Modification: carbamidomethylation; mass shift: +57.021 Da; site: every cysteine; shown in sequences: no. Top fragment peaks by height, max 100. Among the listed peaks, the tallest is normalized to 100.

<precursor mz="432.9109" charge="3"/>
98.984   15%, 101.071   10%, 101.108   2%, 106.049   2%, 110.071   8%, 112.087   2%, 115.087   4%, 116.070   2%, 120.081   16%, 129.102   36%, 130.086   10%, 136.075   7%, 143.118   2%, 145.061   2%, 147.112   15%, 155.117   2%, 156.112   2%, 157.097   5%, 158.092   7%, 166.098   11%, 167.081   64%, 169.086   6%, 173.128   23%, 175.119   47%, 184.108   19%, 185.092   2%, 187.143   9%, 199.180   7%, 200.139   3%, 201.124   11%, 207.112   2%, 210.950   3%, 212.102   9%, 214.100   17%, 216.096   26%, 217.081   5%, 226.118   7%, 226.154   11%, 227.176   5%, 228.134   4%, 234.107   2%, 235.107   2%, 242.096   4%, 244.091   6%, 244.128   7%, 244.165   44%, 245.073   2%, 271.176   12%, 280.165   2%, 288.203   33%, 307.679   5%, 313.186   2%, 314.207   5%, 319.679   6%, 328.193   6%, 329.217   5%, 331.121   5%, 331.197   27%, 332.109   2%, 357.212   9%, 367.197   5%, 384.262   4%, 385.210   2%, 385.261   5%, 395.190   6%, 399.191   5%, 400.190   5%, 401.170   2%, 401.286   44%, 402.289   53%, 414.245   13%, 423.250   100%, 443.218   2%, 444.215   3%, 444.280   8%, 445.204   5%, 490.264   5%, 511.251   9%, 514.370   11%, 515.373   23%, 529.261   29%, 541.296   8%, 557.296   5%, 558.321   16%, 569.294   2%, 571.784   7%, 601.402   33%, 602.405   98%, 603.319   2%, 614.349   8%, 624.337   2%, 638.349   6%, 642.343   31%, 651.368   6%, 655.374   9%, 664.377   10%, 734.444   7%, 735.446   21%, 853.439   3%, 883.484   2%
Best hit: DGIKDLPNISPK (prob. 99%)
Monoisotopic mass: 1295.7085 Da; Mass error: +1.8 ppm; Explained intensity: 24%; Cleavages seen: 8 of 11; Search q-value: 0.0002; Protein: Proteasome subunit beta (MEDL_53670, A0A8S3UC60); Protein positions: 186-197; Species: Mytilus edulis; Order taken from the database: D1-K4
Ions assigned: {"101.108": "immonium K", "129.102": "y1-H2O", "130.086": "y1-NH3", "145.061": "a2", "147.112": "y1", "157.097": "y3-H2O²⁺", "226.154": "y2-H2O", "244.165": "y2", "313.186": "y3-H2O", "319.679": "y6-NH3²⁺", "328.193": "y6²⁺", "331.197": "y3", "444.280": "y4", "511.251": "b5-H2O", "529.261": "b5", "541.296": "y5-NH3", "558.321": "y5", "614.349": "a6", "624.337": "b6-H2O", "638.349": "y6-NH3", "642.343": "b6", "655.374": "y6", "853.439": "b8", "883.484": "y8"}

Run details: Biological source: Mytilus edulis. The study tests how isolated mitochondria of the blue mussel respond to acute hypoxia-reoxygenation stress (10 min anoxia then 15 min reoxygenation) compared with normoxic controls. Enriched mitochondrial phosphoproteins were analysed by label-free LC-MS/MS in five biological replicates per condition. Digest: trypsin. Analysis was carried out on Q Exactive.